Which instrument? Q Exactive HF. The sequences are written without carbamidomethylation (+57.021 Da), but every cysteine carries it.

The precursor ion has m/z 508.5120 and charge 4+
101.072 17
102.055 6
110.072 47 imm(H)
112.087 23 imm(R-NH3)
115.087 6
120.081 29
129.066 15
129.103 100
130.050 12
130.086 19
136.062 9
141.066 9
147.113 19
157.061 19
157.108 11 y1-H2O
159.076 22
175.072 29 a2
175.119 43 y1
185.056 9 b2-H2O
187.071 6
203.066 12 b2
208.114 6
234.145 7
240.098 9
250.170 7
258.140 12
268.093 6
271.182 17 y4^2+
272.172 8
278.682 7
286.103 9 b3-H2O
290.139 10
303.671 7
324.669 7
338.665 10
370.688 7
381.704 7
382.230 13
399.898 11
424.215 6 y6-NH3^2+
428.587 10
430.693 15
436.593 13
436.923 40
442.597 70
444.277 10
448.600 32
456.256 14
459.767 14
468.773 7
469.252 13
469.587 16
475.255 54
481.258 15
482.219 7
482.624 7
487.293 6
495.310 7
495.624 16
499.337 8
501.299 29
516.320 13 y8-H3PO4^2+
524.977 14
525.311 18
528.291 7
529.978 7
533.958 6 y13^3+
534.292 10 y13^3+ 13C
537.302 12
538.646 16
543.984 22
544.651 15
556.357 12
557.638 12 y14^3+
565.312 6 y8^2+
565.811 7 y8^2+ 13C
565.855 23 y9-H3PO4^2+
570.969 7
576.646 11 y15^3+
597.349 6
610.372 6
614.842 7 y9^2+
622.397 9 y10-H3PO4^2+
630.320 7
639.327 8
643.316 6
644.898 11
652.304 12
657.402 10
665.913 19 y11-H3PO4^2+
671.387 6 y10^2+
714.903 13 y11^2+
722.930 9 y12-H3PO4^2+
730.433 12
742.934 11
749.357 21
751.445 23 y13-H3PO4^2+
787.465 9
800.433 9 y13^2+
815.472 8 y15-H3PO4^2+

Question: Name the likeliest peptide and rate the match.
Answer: DSTGAGNSLVHKRS[Phospho]PLRR
Conf.: 99%

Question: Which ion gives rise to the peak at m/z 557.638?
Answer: Ion: y14^3+. m/z: 557.638. Corresponds to the last 14 residues (AGNSLVHKRSPLRR), charge 3+.

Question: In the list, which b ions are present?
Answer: b2.

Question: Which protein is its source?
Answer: Metal-response element-binding transcription factor 2 (MTF2, Q9Y483), residues 3 to 20.